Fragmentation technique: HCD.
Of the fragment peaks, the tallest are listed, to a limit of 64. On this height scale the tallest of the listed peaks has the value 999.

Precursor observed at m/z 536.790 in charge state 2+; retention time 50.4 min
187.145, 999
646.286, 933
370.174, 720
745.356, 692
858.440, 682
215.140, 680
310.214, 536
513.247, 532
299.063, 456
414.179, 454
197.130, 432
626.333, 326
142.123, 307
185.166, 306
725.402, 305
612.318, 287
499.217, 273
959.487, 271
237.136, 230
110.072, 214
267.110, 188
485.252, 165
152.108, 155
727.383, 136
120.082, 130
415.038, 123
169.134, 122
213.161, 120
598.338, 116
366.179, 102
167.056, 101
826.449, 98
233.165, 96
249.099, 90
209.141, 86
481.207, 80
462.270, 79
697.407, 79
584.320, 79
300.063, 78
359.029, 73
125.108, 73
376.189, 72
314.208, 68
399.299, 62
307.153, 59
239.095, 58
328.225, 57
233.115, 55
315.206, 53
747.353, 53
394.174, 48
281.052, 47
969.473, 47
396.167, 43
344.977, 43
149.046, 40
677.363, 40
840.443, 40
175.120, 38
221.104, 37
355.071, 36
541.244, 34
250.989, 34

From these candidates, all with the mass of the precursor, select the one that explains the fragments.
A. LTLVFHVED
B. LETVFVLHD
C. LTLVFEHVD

Select C (LTLVFEHVD). Counting the matched b and y ions gives 7 for A, 1 for B and 9 for C.

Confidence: 99%
What each peak is: 233.115 (y2); 370.174 (y3); 499.217 (y4); 646.286 (y5); 745.356 (y6); 858.440 (y7); 959.487 (y8); 215.140 (b2); 328.225 (b3); 481.207 (y4-H2O); 197.130 (b2-H2O); 310.214 (b3-H2O); 187.145 (a2); 185.166 (internal LV-CO); 209.141 (internal HV-CO); 213.161 (internal LV); 237.136 (internal HV); 249.099 (internal EH-H2O); 267.110 (internal EH); 314.208 (internal TLV); 366.179 (internal EHV); 376.189 (internal VFE); 396.167 (internal FEH-H2O); 414.179 (internal FEH); 513.247 (internal VFEH); 110.072 (imm(H)); 120.082 (imm(F))